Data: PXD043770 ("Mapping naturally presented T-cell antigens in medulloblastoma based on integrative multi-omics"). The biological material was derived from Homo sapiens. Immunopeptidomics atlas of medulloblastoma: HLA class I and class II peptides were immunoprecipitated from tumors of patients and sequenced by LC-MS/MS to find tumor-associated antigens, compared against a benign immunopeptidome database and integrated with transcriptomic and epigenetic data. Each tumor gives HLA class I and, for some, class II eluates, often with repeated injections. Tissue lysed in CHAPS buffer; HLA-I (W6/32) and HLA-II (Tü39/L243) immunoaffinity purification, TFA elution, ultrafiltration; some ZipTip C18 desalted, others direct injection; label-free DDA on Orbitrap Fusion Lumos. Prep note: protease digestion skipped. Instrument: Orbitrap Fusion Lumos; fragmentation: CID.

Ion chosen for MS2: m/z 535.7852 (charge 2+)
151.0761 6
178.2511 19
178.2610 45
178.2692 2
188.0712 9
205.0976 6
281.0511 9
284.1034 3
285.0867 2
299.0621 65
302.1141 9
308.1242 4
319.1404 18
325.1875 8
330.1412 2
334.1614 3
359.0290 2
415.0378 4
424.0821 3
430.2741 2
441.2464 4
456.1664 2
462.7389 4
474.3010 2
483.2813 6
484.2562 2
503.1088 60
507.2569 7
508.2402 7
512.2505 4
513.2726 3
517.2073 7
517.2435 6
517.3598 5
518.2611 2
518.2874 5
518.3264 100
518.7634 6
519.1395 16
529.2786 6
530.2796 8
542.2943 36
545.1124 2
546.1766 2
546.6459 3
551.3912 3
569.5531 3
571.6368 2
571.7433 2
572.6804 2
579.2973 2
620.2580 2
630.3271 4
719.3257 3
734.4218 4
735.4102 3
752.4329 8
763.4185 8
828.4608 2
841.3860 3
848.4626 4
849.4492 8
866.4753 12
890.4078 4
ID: LVNNTPLNW (firm)
Modifications: none
Chemical formula: C49H75N13O14
Theoretical neutral mass: 1069.5556 Da
Mass error: +0.2 ppm
Bond coverage: 4 of 8
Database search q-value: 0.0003
From protein: Perilipin-2 (PLIN2, Q99541)
Measured neutral mass: 1069.556 Da
Residues the ladder does not order: L1-N4, P6-L7
Fragment ions: b5 at 542.2943; y2 at 319.1404; b8 at 866.4753; y2-NH3 at 302.1141; b7 at 752.4329; internal PLN at 325.1875; b8-NH3 at 849.4492; y4 at 529.2786; y1 at 205.0976; b8-H2O at 848.4626; b4 at 441.2464; y5 at 630.3271; b7-H2O at 734.4218; y4-NH3 at 512.2505; y7-NH3 at 841.3860; b7-NH3 at 735.4102; internal NNT at 330.1412